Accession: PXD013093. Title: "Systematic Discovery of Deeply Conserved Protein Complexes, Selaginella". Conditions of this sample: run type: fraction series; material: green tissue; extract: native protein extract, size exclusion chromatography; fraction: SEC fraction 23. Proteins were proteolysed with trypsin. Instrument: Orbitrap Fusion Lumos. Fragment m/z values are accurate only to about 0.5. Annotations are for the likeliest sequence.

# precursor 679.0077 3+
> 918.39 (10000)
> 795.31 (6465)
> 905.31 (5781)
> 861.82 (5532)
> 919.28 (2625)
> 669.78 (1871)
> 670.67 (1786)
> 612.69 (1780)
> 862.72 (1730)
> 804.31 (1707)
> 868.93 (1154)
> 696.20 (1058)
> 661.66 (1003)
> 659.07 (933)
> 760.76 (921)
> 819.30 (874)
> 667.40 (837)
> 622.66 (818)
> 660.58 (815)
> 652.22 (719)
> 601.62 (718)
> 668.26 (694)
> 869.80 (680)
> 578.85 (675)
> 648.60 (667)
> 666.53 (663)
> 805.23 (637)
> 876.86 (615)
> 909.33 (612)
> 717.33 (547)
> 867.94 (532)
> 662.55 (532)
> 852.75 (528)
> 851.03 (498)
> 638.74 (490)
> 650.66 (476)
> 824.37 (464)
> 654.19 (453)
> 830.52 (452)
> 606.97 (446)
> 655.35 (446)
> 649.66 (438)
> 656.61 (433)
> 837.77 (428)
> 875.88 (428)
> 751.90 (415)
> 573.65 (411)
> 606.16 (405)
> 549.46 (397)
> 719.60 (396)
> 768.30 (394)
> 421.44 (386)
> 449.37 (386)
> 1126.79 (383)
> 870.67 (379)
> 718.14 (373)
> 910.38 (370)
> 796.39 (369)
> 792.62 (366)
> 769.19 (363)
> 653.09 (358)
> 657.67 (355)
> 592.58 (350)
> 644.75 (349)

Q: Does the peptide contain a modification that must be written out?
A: Negative.

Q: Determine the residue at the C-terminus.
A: The residue is lysine (K).

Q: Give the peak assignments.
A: 918.39 = y8; 622.66 = y11(2+) +PLD; 696.20 = y12(2+) +F; 760.76 = y13(2+) +E; 804.31 = y14(2+) +S; 861.82 = y15(2+) +D; 612.69 = y16(3+) +I; 659.07 = b12(2+); 919.28 = y8+i

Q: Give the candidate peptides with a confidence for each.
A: SLIDSEFPLDKAEDAWAK [0.90]

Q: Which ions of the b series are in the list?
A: b12.

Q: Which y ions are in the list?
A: y8, y11, y12, y13, y14, y15 and y16.